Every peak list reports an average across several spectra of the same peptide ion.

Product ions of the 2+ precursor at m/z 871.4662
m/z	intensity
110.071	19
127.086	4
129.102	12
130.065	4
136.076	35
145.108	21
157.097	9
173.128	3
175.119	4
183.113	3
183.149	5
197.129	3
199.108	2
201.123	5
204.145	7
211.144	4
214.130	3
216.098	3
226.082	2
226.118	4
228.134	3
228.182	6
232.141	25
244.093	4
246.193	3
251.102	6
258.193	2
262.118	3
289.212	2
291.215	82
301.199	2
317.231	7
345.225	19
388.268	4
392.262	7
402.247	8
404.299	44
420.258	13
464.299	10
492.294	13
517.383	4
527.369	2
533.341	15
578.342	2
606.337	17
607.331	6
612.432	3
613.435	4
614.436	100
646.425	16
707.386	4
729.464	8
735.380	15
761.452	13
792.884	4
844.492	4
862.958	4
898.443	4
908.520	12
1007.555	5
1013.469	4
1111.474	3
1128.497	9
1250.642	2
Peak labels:
y1 +K[iTRAQ4plex]: 291.215
y2 +L: 404.299
y3 +I: 517.383
y4 +P: 614.436
y5 +D: 729.464
y6 +D: 844.492
y7 +Y: 1007.555
y9 +NE: 1250.642
b1 +[iTRAQ4plex]-S: 232.141
b2 +I: 345.225
b3 +F: 492.294
b4 +N: 606.337
b5 +E: 735.380
b6 +Y: 898.443
b7 +D: 1013.469
b8 +D: 1128.497
b8-NH3: 1111.474
a1: 204.145
a2: 317.231
a3: 464.299
a4: 578.342
a5: 707.386
p-NH3++: 862.958
int PI-CO: 183.149
int PI: 211.144
int NE-CO: 216.098
int NE-H2O: 226.082
int NE: 244.093
int FN: 262.118
immonium Y: 136.076
intact tag: 145.108
b4 isotope: 607.331
Peptide: [iTRAQ4plex]-SIFNEYDDPILK[iTRAQ4plex]
ID confidence: 99%
Calculated mass: 1740.9178 Da
Matched intensity: 70%
Cleavages seen: 11 of 11

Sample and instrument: The sample derives from Plasmodium falciparum. Dissociation method: HCD.